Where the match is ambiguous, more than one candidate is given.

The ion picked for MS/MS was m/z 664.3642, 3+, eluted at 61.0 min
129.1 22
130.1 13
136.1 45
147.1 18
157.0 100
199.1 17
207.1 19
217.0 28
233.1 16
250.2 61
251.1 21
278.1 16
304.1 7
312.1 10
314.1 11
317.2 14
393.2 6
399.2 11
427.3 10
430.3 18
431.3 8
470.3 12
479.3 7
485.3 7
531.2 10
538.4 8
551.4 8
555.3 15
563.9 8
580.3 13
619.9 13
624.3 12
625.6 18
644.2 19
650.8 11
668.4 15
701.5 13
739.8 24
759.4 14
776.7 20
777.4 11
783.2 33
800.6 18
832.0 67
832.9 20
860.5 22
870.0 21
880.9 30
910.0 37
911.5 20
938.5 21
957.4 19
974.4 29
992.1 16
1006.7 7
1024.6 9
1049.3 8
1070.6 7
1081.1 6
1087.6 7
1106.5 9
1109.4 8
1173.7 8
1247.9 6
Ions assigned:
ion	m/z
y1-H2O	157.0
b16++	832.0
b2++	136.1
y16++	783.2
b17++	880.9
a1	129.1
b4++	278.1
b5	668.4
b4	555.3
y4-NH3 or b7++	399.2
y3-NH3	312.1
b4-NH3	538.4
Leading candidate: RLRELAGNSSTPPPVSPGR [weak]
Precursor neutral mass: 1990.071 Da

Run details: Derived from Mus musculus. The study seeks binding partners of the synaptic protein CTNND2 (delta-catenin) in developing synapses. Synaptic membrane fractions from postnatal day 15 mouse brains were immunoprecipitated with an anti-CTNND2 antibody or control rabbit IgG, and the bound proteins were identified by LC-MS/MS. Recorded for this sample: strain: Swiss; material: brain synaptic membrane fraction; time: postnatal day 15. Digest: trypsin. The instrument in this experiment was Orbitrap Fusion; ions were fragmented by HCD. Fragment tolerance: 0.5 m/z.